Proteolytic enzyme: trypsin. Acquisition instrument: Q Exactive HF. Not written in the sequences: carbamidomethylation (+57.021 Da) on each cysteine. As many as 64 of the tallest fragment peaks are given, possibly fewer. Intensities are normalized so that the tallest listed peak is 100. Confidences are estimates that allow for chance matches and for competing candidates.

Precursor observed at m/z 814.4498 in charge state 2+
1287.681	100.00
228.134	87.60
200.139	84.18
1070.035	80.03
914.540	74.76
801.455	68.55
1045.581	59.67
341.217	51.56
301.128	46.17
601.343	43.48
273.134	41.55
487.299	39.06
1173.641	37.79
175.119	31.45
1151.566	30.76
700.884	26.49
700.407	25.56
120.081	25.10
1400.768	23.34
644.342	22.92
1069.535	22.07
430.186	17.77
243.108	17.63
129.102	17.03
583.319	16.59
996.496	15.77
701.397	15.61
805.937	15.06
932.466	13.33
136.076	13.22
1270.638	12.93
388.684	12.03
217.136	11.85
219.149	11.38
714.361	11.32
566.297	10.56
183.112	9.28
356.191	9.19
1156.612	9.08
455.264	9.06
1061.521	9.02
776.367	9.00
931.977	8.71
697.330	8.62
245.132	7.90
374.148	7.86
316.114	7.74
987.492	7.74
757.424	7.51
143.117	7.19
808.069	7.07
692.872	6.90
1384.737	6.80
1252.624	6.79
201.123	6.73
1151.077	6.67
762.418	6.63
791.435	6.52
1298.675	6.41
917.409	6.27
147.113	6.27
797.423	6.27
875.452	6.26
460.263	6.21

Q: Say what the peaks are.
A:
* 175.119 = y_1+
* 487.299 = y_4+
* 601.343 = y_5+
* 700.407 = y_6+
* 801.455 = y_7+
* 914.540 = y_8+
* 1045.581 = y_9+
* 1173.641 = y_10+
* 1287.681 = y_11+
* 644.342 = y_11++
* 1400.768 = y_12+
* 700.884 = y_12++
* 757.424 = y_13++
* 228.134 = b_2+
* 341.217 = b_3+
* 455.264 = b_4+
* 583.319 = b_5+
* 714.361 = b_6+
* 1156.612 = y_10-NH3+
* 566.297 = b_5-NH3+
* 697.330 = b_6-NH3+
* 200.139 = a_2+
* 805.937 = p-NH3++
* 183.112 = int TV-H2O
* 201.123 = int TV
* 217.136 = int ML-CO
* 243.108 = int NQ
* 245.132 = int ML
* 356.191 = int INQ
* 374.148 = int NQM

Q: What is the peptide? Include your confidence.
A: NLINQMLTVNPSKR
Confidence: 0.99
Other candidates: none

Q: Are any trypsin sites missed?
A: 1 missed, following K13.